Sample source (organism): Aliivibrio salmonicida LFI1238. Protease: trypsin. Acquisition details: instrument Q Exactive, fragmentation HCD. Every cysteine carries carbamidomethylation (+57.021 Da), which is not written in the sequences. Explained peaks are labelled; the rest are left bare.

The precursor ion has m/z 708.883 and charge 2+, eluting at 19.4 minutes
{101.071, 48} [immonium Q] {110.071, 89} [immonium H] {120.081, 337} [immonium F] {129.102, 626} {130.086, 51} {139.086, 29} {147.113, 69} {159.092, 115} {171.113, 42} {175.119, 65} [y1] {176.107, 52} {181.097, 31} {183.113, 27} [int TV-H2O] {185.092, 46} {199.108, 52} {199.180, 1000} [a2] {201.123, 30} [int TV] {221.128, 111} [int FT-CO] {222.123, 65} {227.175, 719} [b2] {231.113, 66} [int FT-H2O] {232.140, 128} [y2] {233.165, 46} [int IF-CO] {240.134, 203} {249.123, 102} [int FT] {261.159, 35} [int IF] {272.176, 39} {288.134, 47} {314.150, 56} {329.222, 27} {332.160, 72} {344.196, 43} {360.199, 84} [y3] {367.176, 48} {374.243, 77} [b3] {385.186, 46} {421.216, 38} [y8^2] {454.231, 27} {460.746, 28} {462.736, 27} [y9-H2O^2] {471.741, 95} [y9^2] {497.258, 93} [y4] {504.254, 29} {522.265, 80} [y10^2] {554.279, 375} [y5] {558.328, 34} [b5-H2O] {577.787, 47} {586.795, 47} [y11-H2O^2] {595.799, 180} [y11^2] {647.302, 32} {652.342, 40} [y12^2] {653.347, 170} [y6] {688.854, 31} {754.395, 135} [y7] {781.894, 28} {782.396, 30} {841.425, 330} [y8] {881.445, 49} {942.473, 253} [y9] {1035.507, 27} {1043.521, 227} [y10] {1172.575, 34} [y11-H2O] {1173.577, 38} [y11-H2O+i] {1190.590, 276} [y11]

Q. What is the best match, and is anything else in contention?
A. IIFTTSTVGHQGR - 0.99

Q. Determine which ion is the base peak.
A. m/z 199.180 represents a2, namely the first 2 residues (II), charge 1+, minus CO.